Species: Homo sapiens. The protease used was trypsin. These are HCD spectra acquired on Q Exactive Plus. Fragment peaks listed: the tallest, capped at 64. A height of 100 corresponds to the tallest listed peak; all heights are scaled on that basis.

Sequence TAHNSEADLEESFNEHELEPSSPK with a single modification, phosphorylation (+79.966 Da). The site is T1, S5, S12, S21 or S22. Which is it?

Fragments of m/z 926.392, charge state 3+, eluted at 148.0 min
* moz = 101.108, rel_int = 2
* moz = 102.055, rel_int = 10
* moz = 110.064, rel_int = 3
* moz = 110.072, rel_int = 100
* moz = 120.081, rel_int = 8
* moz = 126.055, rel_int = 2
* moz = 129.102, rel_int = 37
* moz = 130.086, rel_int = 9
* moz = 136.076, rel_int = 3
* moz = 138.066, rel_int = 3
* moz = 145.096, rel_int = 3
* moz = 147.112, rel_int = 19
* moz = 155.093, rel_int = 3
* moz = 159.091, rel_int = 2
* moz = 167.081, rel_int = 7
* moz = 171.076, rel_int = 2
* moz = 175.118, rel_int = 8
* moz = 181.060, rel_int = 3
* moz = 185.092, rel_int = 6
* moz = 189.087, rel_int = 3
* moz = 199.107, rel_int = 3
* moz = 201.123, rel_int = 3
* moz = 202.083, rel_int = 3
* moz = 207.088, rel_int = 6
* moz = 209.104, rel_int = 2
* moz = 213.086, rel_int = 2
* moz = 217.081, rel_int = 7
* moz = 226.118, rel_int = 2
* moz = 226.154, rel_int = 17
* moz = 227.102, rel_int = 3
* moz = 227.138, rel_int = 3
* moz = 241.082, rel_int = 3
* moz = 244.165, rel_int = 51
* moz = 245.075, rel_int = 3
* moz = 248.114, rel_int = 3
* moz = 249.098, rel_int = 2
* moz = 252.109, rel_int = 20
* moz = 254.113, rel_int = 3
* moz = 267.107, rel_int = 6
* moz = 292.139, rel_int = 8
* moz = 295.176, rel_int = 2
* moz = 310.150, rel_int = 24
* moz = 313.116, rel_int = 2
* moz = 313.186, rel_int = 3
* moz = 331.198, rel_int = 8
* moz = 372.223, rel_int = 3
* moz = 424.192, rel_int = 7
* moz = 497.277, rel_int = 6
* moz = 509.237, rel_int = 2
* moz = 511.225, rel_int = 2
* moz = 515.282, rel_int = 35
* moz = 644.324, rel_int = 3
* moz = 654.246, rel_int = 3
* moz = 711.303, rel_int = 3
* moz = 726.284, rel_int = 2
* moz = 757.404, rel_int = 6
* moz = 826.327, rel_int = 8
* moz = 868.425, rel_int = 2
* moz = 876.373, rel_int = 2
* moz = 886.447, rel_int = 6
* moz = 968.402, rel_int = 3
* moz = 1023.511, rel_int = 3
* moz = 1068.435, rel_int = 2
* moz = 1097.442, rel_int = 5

Ion(s) b5 at 511.225, b7 at 711.303 and b8 at 826.327: match for S12, no match for S5. The evidence from y5 at 515.282, y7 at 757.404 and y8 at 886.447 fits S12 and not S21. There is a fit between y3 at 331.198, y5 at 515.282 and y7 at 757.404 and S12, and none between y3 at 331.198, y5 at 515.282 and y7 at 757.404 and S22. Answer: S12 (TAHNSEADLEES[+79.9663]FNEHELEPSSPK).

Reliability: very high
Fragment matches:
110.072  imm. H
244.165  y2
129.102  y1-H2O
515.282  y5
310.150  b3
252.109  internal HN
147.112  y1
226.154  y2-H2O
102.055  imm. E
130.086  y1-NH3
331.198  y3
120.081  imm. F
826.327  b8
292.139  b3-H2O
167.081  internal PS-H2O
424.192  b4
217.081  internal SE
267.107  internal EH
497.277  y5-H2O
185.092  internal PS
757.404  y7
886.447  y8
227.102  internal EP
202.083  internal NS
644.324  y6
145.096  a2
199.107  internal EP-CO
711.303  b7
313.186  y3-H2O
1023.511  y9
189.087  internal SE-CO
227.138  y2-NH3
209.104  internal AH
509.237  internal EHEL
249.098  internal EH-H2O
511.225  b5
101.108  imm. K